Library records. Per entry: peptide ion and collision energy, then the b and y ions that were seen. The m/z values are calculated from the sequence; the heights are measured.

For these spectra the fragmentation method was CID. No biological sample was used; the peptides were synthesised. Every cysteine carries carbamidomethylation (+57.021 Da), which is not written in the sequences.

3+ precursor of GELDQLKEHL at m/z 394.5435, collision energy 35
[
132.10[1] y1
187.07[12] b2
263.65[1] y4²⁺
269.16[1] y2
300.16[1] b3
320.19[1] y5²⁺
384.22[2] y6²⁺
398.20[1] y3
415.18[1] b4
441.74[14] y7²⁺
457.23[1] b8²⁺
498.28[100] y8²⁺
525.76[1] b9²⁺
526.30[1] y4
543.24[1] b5
562.80[1] y9²⁺
639.38[1] y5
656.33[1] b6
767.44[1] y6
882.47[1] y7
913.46[1] b8
]

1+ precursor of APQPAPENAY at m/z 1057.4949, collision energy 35
[
297.16[1] b3
367.16[2] y3
394.21[4] b4
465.25[13] b5
496.20[1] y4
562.30[2] b6
593.26[67] y5
664.29[4] y6
691.34[21] b7
761.35[100] y7
805.38[7] b8
876.42[15] b9
889.41[9] y8
986.46[6] y9
]

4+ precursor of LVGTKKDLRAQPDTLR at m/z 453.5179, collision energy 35
[
175.12[1] y1
195.13[1] y3²⁺
213.16[3] b2
248.15[1] b7³⁺
270.18[1] b3
285.85[1] b8³⁺
288.20[1] y2
301.17[1] y5²⁺
314.21[1] b6²⁺
337.88[1] b9³⁺
365.20[1] y6²⁺
371.23[1] b4
371.73[1] b7²⁺
389.25[1] y3
400.72[1] y7²⁺
404.25[1] b11³⁺
438.25[1] y11³⁺
474.94[1] b13³⁺
478.77[1] y8²⁺
480.95[1] y12³⁺
504.28[1] y4
506.32[1] b9²⁺
508.62[1] b14³⁺
514.63[1] y13³⁺
533.64[100] y14³⁺
535.31[6] y9²⁺
541.84[1] b10²⁺
546.32[1] b15³⁺
566.66[21] y15³⁺
592.82[1] y10²⁺
601.33[1] y5
605.87[2] b11²⁺
627.42[1] b6
656.87[1] y11²⁺
711.91[1] b13²⁺
720.92[1] y12²⁺
742.45[1] b7
762.43[1] b14²⁺
771.44[1] y13²⁺
800.43[1] y7
]

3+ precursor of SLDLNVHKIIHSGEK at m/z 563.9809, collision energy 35
[
167.09[1] y3²⁺
201.12[4] b2
210.61[1] y4²⁺
276.16[1] y2
279.14[1] y5²⁺
316.15[3] b3
333.18[1] y3
335.68[1] y6²⁺
390.21[1] b7²⁺
392.22[1] y7²⁺
420.21[2] y4
429.23[1] b4
454.25[1] b8²⁺
456.27[3] y8²⁺
510.80[4] b9²⁺
524.80[3] y9²⁺
543.28[3] b5
557.27[12] y5
574.33[2] y10²⁺
631.35[6] y11²⁺
635.87[1] b11²⁺
642.35[1] b6
670.35[4] y6
679.38[2] b12²⁺
687.90[15] y12²⁺
745.41[100] y13²⁺
772.41[5] b14²⁺
779.40[3] b7
783.44[2] y7
801.95[3] y14²⁺
907.50[1] b8
911.53[1] y8
1020.58[1] b9
1048.59[1] y9
1133.67[1] b10
1147.66[1] y10
]

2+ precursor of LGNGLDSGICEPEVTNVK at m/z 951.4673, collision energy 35
[
285.16[1] b3
342.18[1] b4
360.22[4] y3
455.26[4] b5
461.27[22] y4
538.26[1] y9²⁺
560.34[9] y5
570.29[15] b6
623.31[2] y11²⁺
657.32[23] b7
666.83[2] y12²⁺
689.38[4] y6
714.34[5] b8
724.34[1] y13²⁺
786.44[100] y7
809.39[19] y15²⁺
827.43[19] b9
866.41[13] y16²⁺
894.93[4] y17²⁺
915.48[33] y8
987.46[7] b10
1075.51[90] y9
1116.50[30] b11
1188.59[17] y10
1213.55[1] b12
1245.61[35] y11
1332.65[43] y12
1342.59[6] b13
1441.66[12] b14
1447.67[32] y13
1542.71[5] b15
1560.76[2] y14
1617.78[2] y15
1656.75[2] b16
1755.82[4] b17
]

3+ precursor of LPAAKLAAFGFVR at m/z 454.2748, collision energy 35
[
175.12[1] y1
211.13[7] y3²⁺
211.14[7] b2
239.64[1] y4²⁺
241.16[1] b5²⁺
274.19[2] y2
282.18[1] b3
297.70[1] b6²⁺
313.18[7] y5²⁺
333.22[2] b7²⁺
348.70[1] y6²⁺
353.22[1] b4
368.74[5] b8²⁺
384.21[2] y7²⁺
421.26[4] y3
440.76[1] y8²⁺
442.27[7] b9²⁺
470.78[1] b10²⁺
478.28[23] y4
481.31[2] b5
504.80[2] y9²⁺
540.32[9] y10²⁺
544.32[1] b11²⁺
575.84[100] y11²⁺
594.40[1] b6
624.37[84] y12²⁺
625.35[20] y5
665.43[2] b7
696.38[4] y6
736.47[4] b8
767.42[2] y7
880.50[2] y8
883.54[1] b9
940.56[1] b10
1008.60[1] y9
]

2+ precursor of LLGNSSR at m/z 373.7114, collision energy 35
[
175.12[1] y1
227.18[29] b2
232.12[1] y4²⁺
260.63[1] y5²⁺
262.15[1] y2
284.20[2] b3
317.17[3] y6²⁺
349.18[2] y3
398.24[1] b4
463.23[2] y4
485.27[2] b5
520.25[100] y5
572.30[1] b6
633.33[6] y6
]

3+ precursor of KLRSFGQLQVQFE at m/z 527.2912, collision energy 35
[
148.06[1] y1
242.19[1] b2
243.16[1] b4²⁺
295.13[30] y2
345.21[1] b6²⁺
398.29[1] b3
409.24[1] b7²⁺
423.19[3] y3
465.78[3] b8²⁺
485.32[2] b4
522.26[1] y4
579.34[18] b10²⁺
632.39[1] b5
643.37[73] b11²⁺
650.31[1] y5
689.41[1] b6
716.91[100] b12²⁺
726.39[4] y12²⁺
763.40[1] y6
817.47[1] b7
891.46[1] y7
948.48[1] y8
1095.55[1] y9
1157.68[1] b10
]

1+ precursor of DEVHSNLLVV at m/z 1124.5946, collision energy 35
[
443.32[1] y4
481.20[3] b4
557.37[1] y5
568.24[3] b5
644.40[1] y6
682.28[5] b6
781.46[5] y7
795.36[29] b7
880.53[11] y8
908.45[57] b8
1007.52[100] b9
1009.57[3] y9
]